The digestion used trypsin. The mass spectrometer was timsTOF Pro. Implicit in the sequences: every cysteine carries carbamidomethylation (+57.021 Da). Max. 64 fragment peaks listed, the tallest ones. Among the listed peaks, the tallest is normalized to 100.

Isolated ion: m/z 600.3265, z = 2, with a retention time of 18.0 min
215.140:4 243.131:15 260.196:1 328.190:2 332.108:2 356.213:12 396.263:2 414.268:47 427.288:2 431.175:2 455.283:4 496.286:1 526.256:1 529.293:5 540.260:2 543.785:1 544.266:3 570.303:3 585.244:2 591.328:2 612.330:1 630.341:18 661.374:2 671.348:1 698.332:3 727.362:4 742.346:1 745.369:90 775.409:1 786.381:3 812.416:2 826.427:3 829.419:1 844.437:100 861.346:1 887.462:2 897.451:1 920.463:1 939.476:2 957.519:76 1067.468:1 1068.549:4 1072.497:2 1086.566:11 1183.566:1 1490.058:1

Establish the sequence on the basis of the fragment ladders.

The 2+ precursor ion, m/z 600.3265, has neutral mass 1198.638 Da.

y series | from C-terminus | start H2O + H+ (19.018):
y2 260.196: +241.178 = a mass that would fit K + L/I
y4 414.268: +154.072 = a mass that would fit G + P
y5 529.293: +115.025 = D
y6 630.341: +101.048 = T
y7 745.369: +115.028 = D
y8 844.437: +99.068 = V
y9 957.519: +113.082 = L/I
y10 1086.566: +129.047 = E
Delta (MH+ - last y): 113.08 = L/I

We read the b series from the N-terminus, starting from a proton (1.007):
b2 243.131: +242.124 = a mass that would fit E + L/I, or K + N
b3 356.213: +113.082 = L/I
b4 455.283: +99.070 = V
b5 570.303: +115.020 = D
b6 671.348: +101.045 = T
b7 786.381: +115.033 = D

That gives LELVDTD<gap 154.072><gap 241.178>; these steps do not settle the rest. Each L may be isoleucine.

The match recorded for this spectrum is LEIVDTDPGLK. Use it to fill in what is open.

154.072: PG, 154.074 by calculation
241.178: LK, 241.179 by calculation
The whole peptide comes to 1198.645 Da, against 1198.638 measured.

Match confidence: 99%
Identified fragments: a2+ = 215.140, b2+ = 243.131, y2+ = 260.196, internal DTD = 332.108, b3+ = 356.213, y4+ = 414.268, a4+ = 427.288, internal VDTD = 431.175, b4+ = 455.283, y5+ = 529.293, y10++ = 543.785, b5+ = 570.303, p-H2O++ = 591.328, y6-H2O+ = 612.330, y6+ = 630.341, b6+ = 671.348, y7-H2O+ = 727.362, y7+ = 745.369, b7+ = 786.381, y8-H2O+ = 826.427, y8+ = 844.437, y9+ = 957.519, y10-H2O+ = 1068.549, y10+ = 1086.566